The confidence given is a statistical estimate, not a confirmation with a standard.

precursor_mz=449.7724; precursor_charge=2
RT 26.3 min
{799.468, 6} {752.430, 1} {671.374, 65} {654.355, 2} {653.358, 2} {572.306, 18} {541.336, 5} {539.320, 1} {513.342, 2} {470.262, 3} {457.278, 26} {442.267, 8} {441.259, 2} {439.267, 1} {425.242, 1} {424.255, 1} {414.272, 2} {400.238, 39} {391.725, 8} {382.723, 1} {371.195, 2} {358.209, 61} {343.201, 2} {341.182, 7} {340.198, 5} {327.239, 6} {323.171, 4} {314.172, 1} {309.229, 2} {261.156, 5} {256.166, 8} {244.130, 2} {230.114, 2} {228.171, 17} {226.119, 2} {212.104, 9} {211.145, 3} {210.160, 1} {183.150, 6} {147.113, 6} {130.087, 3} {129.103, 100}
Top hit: VKVDVPNK [99%]
Elemental formula: C40H71N11O12 | Monoisotopic mass: 897.5284 Da | Precursor mass error: +2.1 ppm | Share of listed intensity explained: 93% | Protein match: Fibronectin type 3 and ankyrin repeat domains protein 1 (FANK1, Q8TC84) | Location: 135-142 | Species: Homo sapiens | Stretches of unproven order: none
Annotation: {"147.113": "y1", "261.156": "y2", "358.209": "y3", "457.278": "y4", "572.306": "y5", "671.374": "y6", "799.468": "y7", "400.238": "y7^2+", "228.171": "b2", "327.239": "b3", "442.267": "b4", "541.336": "b5", "752.430": "b7", "129.103": "y1-18", "130.087": "y1-17", "244.130": "y2-17", "340.198": "y3-18", "341.182": "y3-17", "439.267": "y4-18", "653.358": "y6-18", "391.725": "y7-17^2+", "210.160": "b2-18", "211.145": "b2-17", "309.229": "b3-18", "424.255": "b4-18", "425.242": "b4-17", "414.272": "a4", "513.342": "a5", "441.259": "parent-17^2+", "212.104": "internal PN", "314.172": "internal VDV", "343.201": "internal KVD"}

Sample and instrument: The sample material stems from Homo sapiens. The proteins had been digested by trypsin. The fragmentation method was HCD.